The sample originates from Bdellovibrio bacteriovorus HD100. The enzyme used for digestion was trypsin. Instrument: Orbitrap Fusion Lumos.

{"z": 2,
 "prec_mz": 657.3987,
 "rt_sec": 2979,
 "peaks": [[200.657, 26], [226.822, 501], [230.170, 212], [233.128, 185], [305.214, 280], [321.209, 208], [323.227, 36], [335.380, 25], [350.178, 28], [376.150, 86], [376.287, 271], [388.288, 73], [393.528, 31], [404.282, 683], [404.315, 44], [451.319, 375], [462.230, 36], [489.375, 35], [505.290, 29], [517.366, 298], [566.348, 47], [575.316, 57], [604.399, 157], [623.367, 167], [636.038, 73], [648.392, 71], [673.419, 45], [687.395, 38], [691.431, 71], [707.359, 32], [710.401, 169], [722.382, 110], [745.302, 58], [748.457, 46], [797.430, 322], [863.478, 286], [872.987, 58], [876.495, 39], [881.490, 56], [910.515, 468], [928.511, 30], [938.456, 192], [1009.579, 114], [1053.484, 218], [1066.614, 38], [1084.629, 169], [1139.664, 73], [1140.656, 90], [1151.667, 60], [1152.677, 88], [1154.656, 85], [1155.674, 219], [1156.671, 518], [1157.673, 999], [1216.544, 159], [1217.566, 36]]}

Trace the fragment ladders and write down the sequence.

The precursor sits at m/z 657.3987 with charge 2+, so the neutral mass is 1312.783 Da.

y series from the C-terminal end, starting value H2O + H+ (19.018):
y1 451.319: +432.301 = K(+304.21)
y2 566.348: +115.029 = D
y3 623.367: +57.019 = G
y4 710.401: +87.034 = S
y5 797.430: +87.029 = S
y6 910.515: +113.085 = L/I
Gap between the last y ion and the whole peptide (MH+): 403.28 = V with the terminal +304.21

With a proton (1.007) as the starting point, the b ladder from the N-terminus reads:
b1 404.282: +403.275 = V with the terminal +304.21
b2 517.366: +113.084 = L/I
b3 604.399: +87.033 = S
b4 691.431: +87.032 = S
b5 748.457: +57.026 = G
b6 863.478: +115.021 = D
What remains between the final b ion and the whole peptide (MH+, less water)? 432.30 = K(+304.21)

The matched sequence, [+304.2071]-VLSSGDK[+304.2071], has a theoretical mass of 1312.785 Da. The masses do not tell L from I, so that choice is not read from the ladders.

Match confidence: secure, 99%
Peak annotations:
305.214 → tag ion
376.287 → a1
404.282 → b1
451.319 → y1
489.375 → a2
517.366 → b2
566.348 → y2
604.399 → b3
623.367 → y3
648.392 → parent-H2O²⁺
673.419 → b4-H2O
691.431 → b4
710.401 → y4
748.457 → b5
797.430 → y5
863.478 → b6
910.515 → y6